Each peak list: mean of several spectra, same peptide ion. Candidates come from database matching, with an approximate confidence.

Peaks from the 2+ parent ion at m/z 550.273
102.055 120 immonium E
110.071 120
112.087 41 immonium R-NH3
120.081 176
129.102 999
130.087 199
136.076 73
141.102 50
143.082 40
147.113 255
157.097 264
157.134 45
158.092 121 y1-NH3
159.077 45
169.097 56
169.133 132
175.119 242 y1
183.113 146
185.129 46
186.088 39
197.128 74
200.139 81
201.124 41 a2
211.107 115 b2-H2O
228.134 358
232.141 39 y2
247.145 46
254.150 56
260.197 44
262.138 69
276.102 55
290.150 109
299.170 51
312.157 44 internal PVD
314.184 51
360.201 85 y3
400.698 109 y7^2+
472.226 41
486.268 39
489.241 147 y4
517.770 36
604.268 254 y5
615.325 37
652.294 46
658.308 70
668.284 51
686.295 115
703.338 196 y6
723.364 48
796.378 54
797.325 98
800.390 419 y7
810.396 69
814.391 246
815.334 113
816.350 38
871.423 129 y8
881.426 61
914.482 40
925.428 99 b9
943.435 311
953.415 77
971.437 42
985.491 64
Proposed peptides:
1. LN(+0.98)APVDEQGR 0.99
Mods: deamidation on N2
Molecular formula: C45H74N14O18
Bond coverage: 8 of 9

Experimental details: The sample originates from Escherichia coli. The method of fragmentation was HCD.